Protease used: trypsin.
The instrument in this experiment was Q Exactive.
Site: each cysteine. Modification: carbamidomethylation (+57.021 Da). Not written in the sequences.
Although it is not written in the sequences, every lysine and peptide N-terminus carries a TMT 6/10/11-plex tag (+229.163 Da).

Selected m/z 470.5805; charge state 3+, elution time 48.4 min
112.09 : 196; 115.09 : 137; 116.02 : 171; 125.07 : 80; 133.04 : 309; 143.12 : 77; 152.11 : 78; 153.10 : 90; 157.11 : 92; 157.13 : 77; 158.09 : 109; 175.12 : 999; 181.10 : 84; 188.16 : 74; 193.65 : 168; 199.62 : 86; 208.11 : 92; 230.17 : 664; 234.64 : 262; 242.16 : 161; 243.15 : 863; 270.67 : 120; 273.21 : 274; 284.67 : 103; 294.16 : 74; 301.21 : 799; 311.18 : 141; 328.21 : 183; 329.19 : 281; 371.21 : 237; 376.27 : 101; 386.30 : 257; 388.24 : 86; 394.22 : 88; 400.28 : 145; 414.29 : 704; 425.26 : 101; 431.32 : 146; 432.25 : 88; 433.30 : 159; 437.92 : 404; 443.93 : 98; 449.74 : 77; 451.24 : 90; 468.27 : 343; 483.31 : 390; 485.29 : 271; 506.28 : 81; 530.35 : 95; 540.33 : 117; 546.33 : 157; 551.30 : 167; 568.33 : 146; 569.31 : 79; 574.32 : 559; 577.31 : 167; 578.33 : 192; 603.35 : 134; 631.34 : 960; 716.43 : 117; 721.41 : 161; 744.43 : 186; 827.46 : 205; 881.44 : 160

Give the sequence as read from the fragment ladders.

A neutral mass of 1408.720 Da follows from the precursor at m/z 470.5805 with charge 3+.

Reading from the C-terminal end, the y series starts at water plus a proton (19.018):
y1 175.12: +156.10 = R
y3 388.24: +213.12 = a gap that could be G + R, or N + V
y4 485.29: +97.05 = P
From the last y ion up to MH+: 924.44 = residues left unassigned

Reading the b ions from the N-terminus, with a proton (1.007) as the start:
b1 301.21: +300.20 = A with the terminal +229.16
b2 414.29: +113.08 = L/I
b3 574.32: +160.03 = C(+57.02)
b4 631.34: +57.02 = G
b5 744.43: +113.09 = L/I

Joining the ladders at b 744.43 and y 485.29: 181.01 = T(+79.97)

These steps get as far as ALCGLT(ph)P<gap 213.12>R, leaving the gaps open. Read L as L or I.

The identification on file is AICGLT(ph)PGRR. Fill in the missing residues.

213.12 Da is GR, whose residues add up to 213.123.
Its calculated mass is 1408.721 Da, and the precursor gives 1408.720.

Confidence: near certain
Assignments: 175.12 (y1), 388.24 (y3), 485.29 (y4), 243.15 (y4^2), 301.21 (b1), 414.29 (b2), 574.32 (b3), 631.34 (b4), 744.43 (b5), 157.11 (y1-18), 158.09 (y1-17), 371.21 (y3-17), 468.27 (y4-17), 234.64 (y4-17^2), 568.33 (y5-98), 284.67 (y5-98^2), 449.74 (y8-98^2), 506.28 (y9-98^2), 827.46 (b6-98), 273.21 (a1), 386.30 (a2), 546.33 (a3), 603.35 (a4), 716.43 (a5), 437.92 (p-98^3), 311.18 (internal PGR), 112.09 (Imm-R-17), 133.04 (Imm-C(cam)), 230.17 (intact tag)